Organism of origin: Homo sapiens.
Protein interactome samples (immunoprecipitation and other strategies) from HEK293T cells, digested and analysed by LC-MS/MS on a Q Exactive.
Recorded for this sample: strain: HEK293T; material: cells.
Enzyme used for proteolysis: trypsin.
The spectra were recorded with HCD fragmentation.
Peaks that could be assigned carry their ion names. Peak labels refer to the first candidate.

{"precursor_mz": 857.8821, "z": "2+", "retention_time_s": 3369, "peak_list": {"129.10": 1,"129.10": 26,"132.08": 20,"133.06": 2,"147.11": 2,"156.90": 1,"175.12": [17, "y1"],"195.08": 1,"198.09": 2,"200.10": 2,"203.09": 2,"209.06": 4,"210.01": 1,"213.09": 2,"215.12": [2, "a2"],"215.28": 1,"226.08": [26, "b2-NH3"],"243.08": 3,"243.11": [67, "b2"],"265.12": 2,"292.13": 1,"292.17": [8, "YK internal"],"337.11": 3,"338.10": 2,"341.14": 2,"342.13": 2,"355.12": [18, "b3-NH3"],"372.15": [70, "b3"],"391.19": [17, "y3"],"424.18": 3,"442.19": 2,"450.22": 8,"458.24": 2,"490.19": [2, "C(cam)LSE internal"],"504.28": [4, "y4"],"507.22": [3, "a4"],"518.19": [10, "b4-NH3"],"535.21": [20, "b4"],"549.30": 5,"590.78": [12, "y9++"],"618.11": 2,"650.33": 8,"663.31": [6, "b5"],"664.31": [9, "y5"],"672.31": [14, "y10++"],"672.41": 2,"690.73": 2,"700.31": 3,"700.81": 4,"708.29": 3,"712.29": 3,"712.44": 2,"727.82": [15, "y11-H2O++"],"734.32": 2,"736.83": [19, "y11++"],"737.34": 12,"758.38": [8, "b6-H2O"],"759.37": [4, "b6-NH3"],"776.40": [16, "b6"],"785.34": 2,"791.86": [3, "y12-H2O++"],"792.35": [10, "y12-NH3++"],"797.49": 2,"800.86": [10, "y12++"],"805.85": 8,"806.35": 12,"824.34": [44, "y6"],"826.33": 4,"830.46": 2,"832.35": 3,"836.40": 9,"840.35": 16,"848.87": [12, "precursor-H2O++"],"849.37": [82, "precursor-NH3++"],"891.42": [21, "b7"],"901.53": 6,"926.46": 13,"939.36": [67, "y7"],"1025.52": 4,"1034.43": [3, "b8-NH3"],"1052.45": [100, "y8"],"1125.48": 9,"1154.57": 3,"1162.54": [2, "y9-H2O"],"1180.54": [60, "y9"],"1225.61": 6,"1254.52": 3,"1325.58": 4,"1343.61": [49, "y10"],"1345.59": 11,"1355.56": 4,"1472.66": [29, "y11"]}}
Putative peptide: NQEYKLDC(cam)C(cam)LSER (0.99)
PTMs: carbamidomethylation on C8 and carbamidomethylation on C9
Elemental formula: C69H111N21O26S2
Precursor mass error: +2.7 ppm
Protein match: WD repeat domain-containing protein 83 (WDR83, Q9BRX9)
Protein positions: 234-246
Taxon: Homo sapiens
Observed mass: 1713.750 Da
Stretches of unproven order: S11-E12